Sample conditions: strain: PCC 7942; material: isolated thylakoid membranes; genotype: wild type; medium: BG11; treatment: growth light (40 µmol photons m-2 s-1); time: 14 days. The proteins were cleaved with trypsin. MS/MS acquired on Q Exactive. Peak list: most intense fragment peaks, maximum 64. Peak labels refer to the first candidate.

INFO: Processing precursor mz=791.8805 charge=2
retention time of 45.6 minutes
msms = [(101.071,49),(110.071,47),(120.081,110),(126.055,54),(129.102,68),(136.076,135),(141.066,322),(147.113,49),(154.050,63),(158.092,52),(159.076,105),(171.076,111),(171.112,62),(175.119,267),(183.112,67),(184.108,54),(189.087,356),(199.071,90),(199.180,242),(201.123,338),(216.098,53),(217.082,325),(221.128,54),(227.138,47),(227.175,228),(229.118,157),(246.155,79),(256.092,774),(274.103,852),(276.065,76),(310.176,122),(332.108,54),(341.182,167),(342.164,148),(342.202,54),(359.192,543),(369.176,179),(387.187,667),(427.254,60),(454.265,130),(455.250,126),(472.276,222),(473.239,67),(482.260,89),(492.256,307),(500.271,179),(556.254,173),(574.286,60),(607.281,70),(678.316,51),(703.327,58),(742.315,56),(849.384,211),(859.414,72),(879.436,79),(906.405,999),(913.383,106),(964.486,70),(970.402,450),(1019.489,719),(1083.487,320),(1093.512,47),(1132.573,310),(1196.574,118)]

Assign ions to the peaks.
906.405  y9-CH4SO+
274.103  b3+
256.092  b3-H2O+
1019.489  y10-CH4SO+
387.187  b4+
359.192  a4+
970.402  y9+
141.066  b2-H2O+
1083.487  y10+
1132.573  y11-CH4SO+
492.256  y4-CH4SO+
175.119  y1+
472.276  a5+
849.384  y8-CH4SO+
369.176  b4-H2O+
500.271  b5+
556.254  y4+
136.076  Imm-Y
1196.574  y11+
913.383  y8+
159.076  b2+
482.260  b5-H2O+
246.155  y2+
607.281  y5-CH4SO+
742.315  y6+
342.202  int(DII)
158.092  y1-NH3+
678.316  y6-CH4SO+

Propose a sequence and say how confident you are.
GTDIILGGNADYM[+15.9949]AR
Posterior probability: 0.99

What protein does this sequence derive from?
Protein translocase subunit SecA (secA, Q55357), residues 507 to 521.

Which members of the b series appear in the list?
b2, b3, b4 and b5.

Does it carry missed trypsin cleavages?
Missed cleavages: none.